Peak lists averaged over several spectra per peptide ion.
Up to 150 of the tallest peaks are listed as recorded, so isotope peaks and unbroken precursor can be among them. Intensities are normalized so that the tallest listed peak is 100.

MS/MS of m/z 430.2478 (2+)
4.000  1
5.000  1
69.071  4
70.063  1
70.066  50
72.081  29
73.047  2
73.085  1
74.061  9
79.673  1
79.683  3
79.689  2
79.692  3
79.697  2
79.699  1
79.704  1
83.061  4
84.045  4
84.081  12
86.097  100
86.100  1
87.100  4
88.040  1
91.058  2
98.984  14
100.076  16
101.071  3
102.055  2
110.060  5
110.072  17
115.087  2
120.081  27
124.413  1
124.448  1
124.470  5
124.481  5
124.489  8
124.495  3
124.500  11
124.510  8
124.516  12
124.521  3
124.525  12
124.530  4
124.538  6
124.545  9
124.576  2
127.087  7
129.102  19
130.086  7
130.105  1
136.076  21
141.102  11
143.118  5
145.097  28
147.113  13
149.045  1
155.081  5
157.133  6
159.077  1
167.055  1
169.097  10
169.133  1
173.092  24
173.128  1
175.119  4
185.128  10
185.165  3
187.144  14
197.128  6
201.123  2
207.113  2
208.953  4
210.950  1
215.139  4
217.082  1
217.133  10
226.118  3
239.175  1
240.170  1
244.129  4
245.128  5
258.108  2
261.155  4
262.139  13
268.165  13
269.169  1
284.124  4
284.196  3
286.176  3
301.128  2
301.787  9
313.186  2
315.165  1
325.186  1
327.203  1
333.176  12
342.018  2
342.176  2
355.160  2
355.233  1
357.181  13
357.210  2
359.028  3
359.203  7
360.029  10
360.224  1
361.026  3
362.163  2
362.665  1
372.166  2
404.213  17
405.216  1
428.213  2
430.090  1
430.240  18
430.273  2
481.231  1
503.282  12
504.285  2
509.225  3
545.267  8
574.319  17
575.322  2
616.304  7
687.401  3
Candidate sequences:
- ATIAVAADK | 99%
Calculated mass: 858.4811 Da
Explained intensity: 45%
Bonds covered: 7 of 8
Taxon: Escherichia coli
Residues the ladder does not order: A1-T2
Assignments: y1 (147.113); y2 (262.139); y3 (333.176); y4 (404.213); y5 (503.282); y6 (574.319); y7 (687.401); b2 (173.092); b3 (286.176); b4 (357.210); y1-H2O (129.102); y1-NH3 (130.086); y2-H2O (244.129); y3-H2O (315.165); b2-H2O (155.081); b3-H2O (268.165); a2 (145.097); p^2 (430.240); int AAD (258.108); int IAV (284.196); int AVAA (313.186); int IAVA (355.233); int VAAD (357.181); imm(V) (72.081); imm(T) (74.061); imm(K-NH3) (84.081); imm(L/I) (86.097); imm(D) (88.040); imm(V)+i (73.085); imm(L/I)+i (87.100); y1-H2O+i (130.105); b3-H2O+i (269.169); y4+i (405.216); y5+i (504.285); y6+i (575.322)

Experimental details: Material from Escherichia coli was analysed. The spectra were recorded with HCD fragmentation.